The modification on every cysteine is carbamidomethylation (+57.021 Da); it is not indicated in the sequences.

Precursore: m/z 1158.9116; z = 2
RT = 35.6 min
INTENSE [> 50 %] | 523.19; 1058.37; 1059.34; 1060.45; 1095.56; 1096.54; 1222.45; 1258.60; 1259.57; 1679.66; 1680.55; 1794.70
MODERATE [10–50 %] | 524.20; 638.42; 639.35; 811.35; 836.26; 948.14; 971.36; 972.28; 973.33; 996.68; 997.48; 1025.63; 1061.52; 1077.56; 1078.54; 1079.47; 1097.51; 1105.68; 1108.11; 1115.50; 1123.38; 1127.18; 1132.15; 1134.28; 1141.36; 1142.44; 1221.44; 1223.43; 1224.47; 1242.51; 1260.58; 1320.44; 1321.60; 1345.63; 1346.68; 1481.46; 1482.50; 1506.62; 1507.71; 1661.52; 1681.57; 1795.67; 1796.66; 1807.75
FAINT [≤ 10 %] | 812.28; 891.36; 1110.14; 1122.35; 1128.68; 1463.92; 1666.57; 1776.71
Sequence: TTCFQ[+0.9840]PTCVYSCCQPSCC (confidence 0.30); or TTCFQPTCVYSCCQ[+0.9840]PSCC (confidence 0.10)
Localization is not certain.
Peak identities for the first candidate: b9 = 1096.54; y8 = 1058.37; b14 = 1794.70; y4 = 523.19; b10 = 1259.57; b14 13C = 1795.67; y9 = 1221.44; b12 = 1506.62; b9 13C = 1097.51; b10 13C = 1260.58; y10 13C = 1321.60; y10 = 1320.44; b11 = 1346.68; y4 13C = 524.20; b12 13C = 1507.71; y7 = 971.36; b8 = 997.48; b10-NH3 = 1242.51; b9-NH3 = 1079.47; b9-H2O = 1078.54; y14 = 1807.75; y6 = 811.35; b13 = 1666.57; b14-H2O = 1776.71

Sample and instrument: Sampled organism(s): Homo sapiens. The sample: strain: HEK293T; material: nuclear extract; extract: Strep-Tactin pull-down. Protease used: trypsin. MS2 spectra: CID, acquired on Orbitrap Fusion Lumos. Fragment m/z values are accurate only to about 0.5.